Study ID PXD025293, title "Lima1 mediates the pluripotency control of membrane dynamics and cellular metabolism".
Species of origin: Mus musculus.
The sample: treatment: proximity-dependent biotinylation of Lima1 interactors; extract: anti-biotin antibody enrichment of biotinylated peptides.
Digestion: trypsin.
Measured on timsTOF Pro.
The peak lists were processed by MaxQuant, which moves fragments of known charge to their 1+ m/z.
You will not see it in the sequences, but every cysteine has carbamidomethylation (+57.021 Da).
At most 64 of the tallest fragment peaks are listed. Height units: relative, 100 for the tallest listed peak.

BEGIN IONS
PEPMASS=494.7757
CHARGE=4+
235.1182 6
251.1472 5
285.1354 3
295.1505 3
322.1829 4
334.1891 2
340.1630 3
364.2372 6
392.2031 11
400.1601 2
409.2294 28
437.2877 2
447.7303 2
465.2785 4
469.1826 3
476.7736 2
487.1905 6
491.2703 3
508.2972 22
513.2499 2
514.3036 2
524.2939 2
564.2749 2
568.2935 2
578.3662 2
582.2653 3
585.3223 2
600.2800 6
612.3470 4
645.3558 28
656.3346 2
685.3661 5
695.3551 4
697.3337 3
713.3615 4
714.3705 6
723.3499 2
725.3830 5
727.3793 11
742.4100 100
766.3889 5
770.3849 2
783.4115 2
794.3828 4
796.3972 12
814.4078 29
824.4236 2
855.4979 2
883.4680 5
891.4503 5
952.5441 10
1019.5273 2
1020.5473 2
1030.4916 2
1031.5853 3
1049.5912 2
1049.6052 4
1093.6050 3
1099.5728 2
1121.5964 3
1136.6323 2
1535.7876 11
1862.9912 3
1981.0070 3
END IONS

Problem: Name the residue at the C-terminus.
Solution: Arginine, written R.

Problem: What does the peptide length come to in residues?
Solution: 17 residues long.

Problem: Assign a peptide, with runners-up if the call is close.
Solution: LTLLHFDSPPIPHVPHR, 0.99

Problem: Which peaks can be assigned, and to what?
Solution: 235.12 (PH internal) | 251.15 (LH internal) | 285.14 (HF internal) | 295.15 (y2-NH3) | 334.19 (PHV internal) | 392.20 (y3-NH3) | 400.16 (HFD internal) | 409.23 (y3) | 465.28 (TLLH internal) | 476.77 (y8²⁺) | 487.19 (HFDS internal) | 491.27 (y4-NH3) | 508.30 (y4) | 568.29 (PHVPH internal) | 578.37 (b5) | 645.36 (y5) | 725.38 (y6-NH3) | 742.41 (y6) | 855.50 (y7) | 952.54 (y8) | 1049.61 (y9) | 1093.61 (a10) | 1121.60 (b10) | 1136.63 (y10) | 1535.79 (y13) | 1862.99 (y16)

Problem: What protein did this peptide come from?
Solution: Tubulin-specific chaperone D (Tbcd, Q8BYA0), residues 929 to 945.

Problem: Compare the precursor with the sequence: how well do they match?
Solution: Compared with the calculated m/z (494.7771), the error amounts to -2.8 ppm.

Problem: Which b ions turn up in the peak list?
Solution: b5 and b10.

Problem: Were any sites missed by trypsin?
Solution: No missed sites.